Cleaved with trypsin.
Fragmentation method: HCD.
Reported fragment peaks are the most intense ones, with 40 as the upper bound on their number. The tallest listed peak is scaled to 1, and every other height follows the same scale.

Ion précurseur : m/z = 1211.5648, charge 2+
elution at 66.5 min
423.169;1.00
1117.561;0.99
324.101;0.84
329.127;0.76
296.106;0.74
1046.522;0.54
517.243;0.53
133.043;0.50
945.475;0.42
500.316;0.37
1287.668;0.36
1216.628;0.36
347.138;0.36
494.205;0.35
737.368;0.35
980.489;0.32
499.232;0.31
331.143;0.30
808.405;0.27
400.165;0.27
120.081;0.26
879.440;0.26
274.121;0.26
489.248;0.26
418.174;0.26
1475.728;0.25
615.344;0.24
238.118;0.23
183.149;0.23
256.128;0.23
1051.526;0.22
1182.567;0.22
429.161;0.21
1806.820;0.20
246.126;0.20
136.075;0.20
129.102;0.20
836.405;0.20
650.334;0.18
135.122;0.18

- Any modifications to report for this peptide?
  Yes, the peptide has carbamidomethylation on C3 and a heavy SILAC label on K23.

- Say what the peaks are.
  120.081: imm F, 133.043: imm C(cam), 135.122: y1-18, 246.126: C(+57.02)L-28 internal, 274.121: C(+57.02)L internal, 329.127: b3-18, 331.143: C(+57.02)LG internal, 347.138: b3, 418.174: SC(+57.02)LG internal, 489.248: a5, 499.232: b5-18, 500.316: y4, 517.243: b5, 615.344: y5, 945.475: y8, 1046.522: y9, 1117.561: y10, 1216.628: y11, 1287.668: y12, 1475.728: y14, 1806.820: y17

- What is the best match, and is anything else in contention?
  VSC(+57.02)LGVTDDGMAVATGSWDSFLK(+6.02)
How sure: secure
Next best: none in contention

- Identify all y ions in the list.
  y4, y5, y8, y9, y10, y11, y12, y14 and y17.

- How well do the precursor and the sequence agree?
  The calculated m/z is 1211.5717, so the error is -5.7 ppm.

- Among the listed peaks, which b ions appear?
  b3 and b5.

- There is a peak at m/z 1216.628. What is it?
  The peak at m/z 1216.628 is y11: the last 11 residues (VATGSWDSFLK), charge 1+.